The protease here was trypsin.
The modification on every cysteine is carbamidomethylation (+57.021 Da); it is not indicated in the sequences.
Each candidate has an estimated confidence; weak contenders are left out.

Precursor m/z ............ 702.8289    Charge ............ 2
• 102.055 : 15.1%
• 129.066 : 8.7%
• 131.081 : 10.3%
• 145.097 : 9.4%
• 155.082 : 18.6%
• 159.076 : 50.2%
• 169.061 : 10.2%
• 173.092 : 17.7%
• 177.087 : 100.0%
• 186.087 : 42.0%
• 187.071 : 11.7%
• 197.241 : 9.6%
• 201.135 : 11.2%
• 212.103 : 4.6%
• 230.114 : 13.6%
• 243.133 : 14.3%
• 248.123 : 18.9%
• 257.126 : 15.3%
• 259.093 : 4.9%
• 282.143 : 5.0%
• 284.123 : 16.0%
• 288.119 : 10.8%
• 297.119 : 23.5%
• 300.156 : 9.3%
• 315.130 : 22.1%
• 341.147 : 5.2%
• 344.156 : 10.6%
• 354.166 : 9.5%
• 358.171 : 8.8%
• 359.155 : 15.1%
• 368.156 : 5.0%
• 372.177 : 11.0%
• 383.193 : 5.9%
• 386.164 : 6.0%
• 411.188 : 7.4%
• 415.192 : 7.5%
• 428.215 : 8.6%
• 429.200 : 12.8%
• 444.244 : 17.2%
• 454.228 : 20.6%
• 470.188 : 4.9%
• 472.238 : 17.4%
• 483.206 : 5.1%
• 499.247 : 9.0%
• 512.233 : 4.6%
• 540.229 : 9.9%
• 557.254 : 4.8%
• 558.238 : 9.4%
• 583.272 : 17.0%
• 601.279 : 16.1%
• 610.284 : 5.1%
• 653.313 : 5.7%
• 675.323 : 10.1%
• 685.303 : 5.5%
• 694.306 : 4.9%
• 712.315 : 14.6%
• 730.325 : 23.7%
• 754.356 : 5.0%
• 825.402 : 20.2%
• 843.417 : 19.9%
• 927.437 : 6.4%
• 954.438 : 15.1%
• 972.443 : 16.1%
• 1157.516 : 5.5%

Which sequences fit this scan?
ATEGLEELEGQASA
Reliability: almost certain

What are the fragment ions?
177.087 = y2; 159.076 = y2-18; 186.087 = GQ internal; 730.325 = b7; 297.119 = EGQ-18 internal; 315.130 = EGQ internal; 454.228 = b5-18; 825.402 = b8-18; 843.417 = b8; 248.123 = y3; 155.082 = b2-18; 173.092 = b2; 472.238 = b5; 444.244 = a5; 583.272 = b6-18; 601.279 = b6; 972.443 = b9; 284.123 = b3-18; 257.126 = GQA internal; 359.155 = b4; 954.438 = b9-18; 102.055 = imm E; 712.315 = b7-18; 243.133 = LE internal; 230.114 = y3-18; 429.200 = EGLE internal; 187.071 = EG internal; 372.177 = LEE internal; 288.119 = TEG internal; 344.156 = GQAS internal; 169.061 = EG-18 internal; 675.323 = y7; 354.166 = LEE-18 internal; 145.097 = a2; 300.156 = EGL internal; 358.171 = y4-18; 428.215 = LEGQ internal; 415.192 = y5-18; 386.164 = EGQA internal; 1157.516 = b11; 341.147 = b4-18; 282.143 = EGL-18 internal; 694.306 = parent-17^2; 259.093 = EE internal

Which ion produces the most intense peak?
Peak m/z 177.087 -> y2: the last 2 residues (SA), charge 1+.

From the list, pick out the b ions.
b2, b4, b5, b6, b7, b8, b9 and b11.

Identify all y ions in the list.
y2, y3 and y7.